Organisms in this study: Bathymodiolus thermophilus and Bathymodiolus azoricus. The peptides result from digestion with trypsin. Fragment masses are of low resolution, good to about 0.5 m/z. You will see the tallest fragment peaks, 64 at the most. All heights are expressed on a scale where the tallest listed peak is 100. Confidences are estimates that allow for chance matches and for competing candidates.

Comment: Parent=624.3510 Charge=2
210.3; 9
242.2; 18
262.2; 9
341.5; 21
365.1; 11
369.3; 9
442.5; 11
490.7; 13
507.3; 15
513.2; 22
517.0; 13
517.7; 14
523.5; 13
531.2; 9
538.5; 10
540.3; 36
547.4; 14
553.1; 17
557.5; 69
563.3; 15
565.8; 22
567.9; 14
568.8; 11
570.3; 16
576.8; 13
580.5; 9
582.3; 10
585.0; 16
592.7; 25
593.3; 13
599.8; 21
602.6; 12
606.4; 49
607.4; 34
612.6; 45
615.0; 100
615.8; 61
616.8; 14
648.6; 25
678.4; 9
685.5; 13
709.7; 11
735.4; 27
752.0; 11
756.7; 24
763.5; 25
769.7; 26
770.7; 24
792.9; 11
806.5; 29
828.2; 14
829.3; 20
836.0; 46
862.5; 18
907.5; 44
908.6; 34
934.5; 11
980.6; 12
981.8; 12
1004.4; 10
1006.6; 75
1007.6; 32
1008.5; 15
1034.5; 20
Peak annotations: 563.3 y5; 678.4 y6; 735.4 y7; 806.5 y8; 907.5 y9; 1006.6 y10; 567.9 y11²⁺; 242.2 b2; 341.5 b3; 442.5 b4; 685.5 b7; 615.0 precursor-H2O²⁺; 1007.6 y10+i
Call: LKVTAGDLSSTR, probability 99%
Mods: none
Calculated monoisotopic mass: 1246.6881 Da
Intensity explained: 28%
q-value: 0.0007
Residues whose order the peaks leave open: L8-R12